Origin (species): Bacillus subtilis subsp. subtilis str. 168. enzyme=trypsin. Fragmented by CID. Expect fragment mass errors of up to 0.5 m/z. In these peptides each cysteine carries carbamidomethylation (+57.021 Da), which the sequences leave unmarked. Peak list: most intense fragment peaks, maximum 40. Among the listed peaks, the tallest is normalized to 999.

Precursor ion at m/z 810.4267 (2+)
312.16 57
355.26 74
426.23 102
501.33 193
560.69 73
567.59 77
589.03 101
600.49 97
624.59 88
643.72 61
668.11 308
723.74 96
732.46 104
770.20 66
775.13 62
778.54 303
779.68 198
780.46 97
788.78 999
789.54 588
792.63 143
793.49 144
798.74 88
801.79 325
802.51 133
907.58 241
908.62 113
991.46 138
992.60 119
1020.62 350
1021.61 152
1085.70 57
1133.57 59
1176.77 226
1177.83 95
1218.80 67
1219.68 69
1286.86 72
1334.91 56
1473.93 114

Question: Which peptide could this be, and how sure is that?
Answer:
* [Carbamyl]-LESAGVIESRSLGMK, probability 90%

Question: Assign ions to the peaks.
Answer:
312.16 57 ?
355.26 74 b3-H2O+
426.23 102 b4-H2O+
501.33 193 b5+
560.69 73 y10++
567.59 77 ?
589.03 101 y11++
600.49 97 b6+
624.59 88 y12++
643.72 61 b12++
668.11 308 y13++
723.74 96 ?
732.46 104 y14++
770.20 66 ?
775.13 62 ?
778.54 303 y7+
779.68 198 y7+ M+1
780.46 97 ?
788.78 999 ?
789.54 588 ?
792.63 143 ?
793.49 144 ?
798.74 88 ?
801.79 325 precursor-H2O++
802.51 133 ?
907.58 241 y8+
908.62 113 y8+ M+1
991.46 138 ?
992.60 119 ?
1020.62 350 y9+
1021.61 152 y9+ M+1
1085.70 57 b10+
1133.57 59 ?
1176.77 226 y11+
1177.83 95 y11+ M+1
1218.80 67 ?
1219.68 69 ?
1286.86 72 ?
1334.91 56 y13+
1473.93 114 b14+

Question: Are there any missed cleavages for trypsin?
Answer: 1 left uncut: after R10.

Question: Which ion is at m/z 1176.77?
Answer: You are looking at y11+ at m/z 1176.77, which corresponds to the last 11 residues (GVIESRSLGMK), charge 1+.